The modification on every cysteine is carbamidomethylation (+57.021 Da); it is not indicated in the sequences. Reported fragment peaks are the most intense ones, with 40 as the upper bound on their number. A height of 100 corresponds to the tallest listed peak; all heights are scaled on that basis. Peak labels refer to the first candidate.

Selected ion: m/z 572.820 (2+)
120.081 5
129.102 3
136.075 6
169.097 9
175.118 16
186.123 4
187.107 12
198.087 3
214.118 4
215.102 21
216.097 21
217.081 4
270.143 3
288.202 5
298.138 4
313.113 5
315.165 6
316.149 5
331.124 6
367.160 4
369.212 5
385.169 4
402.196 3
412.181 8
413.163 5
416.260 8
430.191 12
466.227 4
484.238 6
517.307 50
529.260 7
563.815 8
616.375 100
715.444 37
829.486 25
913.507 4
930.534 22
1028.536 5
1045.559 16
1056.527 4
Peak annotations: y1 +R 175.118 | y2 +I 288.202 | y3 +Q 416.260 | y4 +T 517.307 | y5 +V 616.375 | y6 +V 715.444 | y7 +N 829.486 | y8 +T 930.534 | y9 +D 1045.559 | b2 +VD 215.102 | b3 +T 316.149 | b4 +N 430.191 | b5 +V 529.260 | y8-NH3 913.507 | y9-NH3 1028.536 | b3-H2O 298.138 | b4-H2O 412.181 | b4-NH3 413.163 | a2 187.107 | a4 402.196 | p-H2O 2+ 563.815 | NV-CO internal 186.123 | TN-H2O internal 198.087 | NV internal 214.118 | TN internal 216.097 | DT internal 217.081 | DTN-H2O internal 313.113 | TNV internal 315.165 | DTN internal 331.124
Best hit: VDTNVVTQIR, high
Elemental formula: C48H85N15O17
Calculated monoisotopic mass: 1143.6248 Da
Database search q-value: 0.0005
Stretches of unproven order: none

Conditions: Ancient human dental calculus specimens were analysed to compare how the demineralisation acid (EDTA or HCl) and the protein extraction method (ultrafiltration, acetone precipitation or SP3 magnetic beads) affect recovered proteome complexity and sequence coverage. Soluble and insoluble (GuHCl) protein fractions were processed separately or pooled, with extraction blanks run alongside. Sample conditions: organism: Homo sapiens; material: ancient dental calculus; protein fraction: insoluble (GuHCl). The proteins underwent trypsin digestion.